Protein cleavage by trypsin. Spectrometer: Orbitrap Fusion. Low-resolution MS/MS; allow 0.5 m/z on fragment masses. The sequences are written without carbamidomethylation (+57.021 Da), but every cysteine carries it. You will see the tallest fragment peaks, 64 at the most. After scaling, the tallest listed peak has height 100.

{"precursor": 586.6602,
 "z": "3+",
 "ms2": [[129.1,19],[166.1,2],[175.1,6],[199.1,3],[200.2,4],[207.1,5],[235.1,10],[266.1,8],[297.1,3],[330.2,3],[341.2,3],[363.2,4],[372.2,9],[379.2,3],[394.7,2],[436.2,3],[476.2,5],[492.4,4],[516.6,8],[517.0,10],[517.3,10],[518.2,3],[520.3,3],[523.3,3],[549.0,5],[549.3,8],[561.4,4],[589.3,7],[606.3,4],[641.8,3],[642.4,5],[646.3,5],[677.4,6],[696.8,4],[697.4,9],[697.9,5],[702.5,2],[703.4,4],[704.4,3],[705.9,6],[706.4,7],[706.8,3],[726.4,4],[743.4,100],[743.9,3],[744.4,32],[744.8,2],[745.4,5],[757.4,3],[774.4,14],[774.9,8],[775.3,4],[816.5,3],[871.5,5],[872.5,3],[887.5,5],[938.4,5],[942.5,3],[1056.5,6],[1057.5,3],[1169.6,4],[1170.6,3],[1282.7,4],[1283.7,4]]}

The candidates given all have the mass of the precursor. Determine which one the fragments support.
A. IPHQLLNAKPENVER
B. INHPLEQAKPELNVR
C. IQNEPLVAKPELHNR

IPHQLLNAKPENVER, labeled A.

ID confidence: 0.99
Peaks accounted for: 175.1 -> y1; 517.3 -> y4; 646.3 -> y5; 743.4 -> y6; 372.2 -> y6++; 871.5 -> y7; 436.2 -> y7++; 942.5 -> y8; 1056.5 -> y9; 1169.6 -> y10; 1282.7 -> y11; 641.8 -> y11++; 705.9 -> y12++; 774.4 -> y13++; 517.0 -> y13+++; 476.2 -> b4; 589.3 -> b5; 702.5 -> b6; 816.5 -> b7; 887.5 -> b8; 726.4 -> y6-NH3; 330.2 -> b3-H2O; 561.4 -> a5; 697.4 -> y12-NH3++ or y12-H2O++; 518.2 -> y4 isotope; 872.5 -> y7 isotope; 1057.5 -> y9 isotope; 1170.6 -> y10 isotope; 1283.7 -> y11 isotope